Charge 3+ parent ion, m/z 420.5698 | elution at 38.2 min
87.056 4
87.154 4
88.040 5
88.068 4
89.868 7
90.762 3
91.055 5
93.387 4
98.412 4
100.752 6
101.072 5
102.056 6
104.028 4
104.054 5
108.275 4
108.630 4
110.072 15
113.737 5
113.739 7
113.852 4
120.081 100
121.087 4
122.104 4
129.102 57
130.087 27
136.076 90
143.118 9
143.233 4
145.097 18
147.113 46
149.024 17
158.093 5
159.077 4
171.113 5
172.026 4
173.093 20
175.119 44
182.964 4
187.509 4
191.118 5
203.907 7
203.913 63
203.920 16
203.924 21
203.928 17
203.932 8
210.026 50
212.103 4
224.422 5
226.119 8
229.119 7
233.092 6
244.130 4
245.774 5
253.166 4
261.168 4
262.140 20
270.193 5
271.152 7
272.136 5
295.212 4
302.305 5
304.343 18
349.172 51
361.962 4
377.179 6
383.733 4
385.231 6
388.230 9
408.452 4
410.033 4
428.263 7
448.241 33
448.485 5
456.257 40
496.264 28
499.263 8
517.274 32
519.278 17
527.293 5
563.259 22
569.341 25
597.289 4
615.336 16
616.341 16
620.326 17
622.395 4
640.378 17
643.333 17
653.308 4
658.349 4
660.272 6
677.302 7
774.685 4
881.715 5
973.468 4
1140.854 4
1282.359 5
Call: LRGELATAVSDK (0.99)
Chemical formula: C53H94N16O19; Calculated mass: 1258.6881 Da; Precursor mass error: -0.4 ppm; Explained intensity: 29%; Bonds covered: 9 of 11; Precursor neutral mass: 1258.688 Da; Order not shown by the fragments: L1-R2, G3-E4
Fragment assignments: 129.102 y1-H2O, 349.172 y3, 147.113 y1, 456.257 b4, 448.241 y4, 130.087 y1-NH3, 569.341 b5, 262.140 y2, 519.278 y5, 640.378 b6, 620.326 y6, 428.263 a4, 102.056 immonium E, 88.040 immonium D, 270.193 b2, 253.166 b2-NH3, 244.130 y2-H2O

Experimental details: Digestion: trypsin. The data come from Q Exactive.